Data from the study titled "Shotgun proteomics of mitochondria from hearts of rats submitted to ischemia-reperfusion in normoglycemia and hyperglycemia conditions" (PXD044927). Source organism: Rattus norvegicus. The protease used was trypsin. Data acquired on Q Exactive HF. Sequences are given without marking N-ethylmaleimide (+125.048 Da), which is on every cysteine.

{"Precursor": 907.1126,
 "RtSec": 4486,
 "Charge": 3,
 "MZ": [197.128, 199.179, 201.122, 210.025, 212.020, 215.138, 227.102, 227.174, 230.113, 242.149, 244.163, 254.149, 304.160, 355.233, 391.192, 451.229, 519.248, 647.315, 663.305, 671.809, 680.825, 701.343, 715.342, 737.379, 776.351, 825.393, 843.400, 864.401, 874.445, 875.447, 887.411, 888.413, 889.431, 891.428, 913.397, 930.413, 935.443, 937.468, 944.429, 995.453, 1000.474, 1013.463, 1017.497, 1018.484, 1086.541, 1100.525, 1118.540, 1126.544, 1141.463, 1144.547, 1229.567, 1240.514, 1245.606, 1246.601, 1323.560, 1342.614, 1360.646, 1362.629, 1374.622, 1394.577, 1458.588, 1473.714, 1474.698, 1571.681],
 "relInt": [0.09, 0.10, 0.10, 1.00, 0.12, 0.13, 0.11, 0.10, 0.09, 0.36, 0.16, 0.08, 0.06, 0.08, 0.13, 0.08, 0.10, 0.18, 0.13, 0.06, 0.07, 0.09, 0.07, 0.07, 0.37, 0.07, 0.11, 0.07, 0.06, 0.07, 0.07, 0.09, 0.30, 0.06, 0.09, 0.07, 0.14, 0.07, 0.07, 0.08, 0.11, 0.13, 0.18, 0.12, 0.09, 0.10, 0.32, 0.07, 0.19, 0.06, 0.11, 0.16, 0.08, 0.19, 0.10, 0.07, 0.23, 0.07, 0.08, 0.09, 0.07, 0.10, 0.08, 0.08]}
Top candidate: EITSHFQSTLTDIQTQIEQQSER (confident)
Modified residues: none; Mass error: +2.3 ppm; Bond coverage: 14 of 22; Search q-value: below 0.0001; From protein: Taxilin beta (Predicted) (Txlnb, A6JP90)
Peaks accounted for:
| m/z | ion |
|---|---|
| 215.14 | a2 |
| 230.11 | QT internal |
| 242.15 | IQ internal |
| 304.16 | y2 |
| 391.19 | y3 |
| 519.25 | y4 |
| 647.32 | y5 |
| 671.81 | b12-H2O 2+ |
| 680.83 | b12 2+ |
| 715.34 | b6 |
| 737.38 | b13 2+ |
| 776.35 | y6 |
| 825.39 | b7-H2O |
| 843.40 | b7 |
| 889.43 | y7 |
| 913.40 | b8-NH3 |
| 1000.47 | y8-NH3 |
| 1013.46 | b9-H2O |
| 1017.50 | y8 |
| 1100.53 | y9-H2O |
| 1118.54 | y9 |
| 1126.54 | b10-H2O |
| 1144.55 | b10 |
| 1229.57 | y10-NH3 |
| 1245.61 | b11 |
| 1246.60 | y10 |
| 1342.61 | b12-H2O |
| 1360.65 | b12 |
| 1473.71 | b13 |
| 1474.70 | y12 |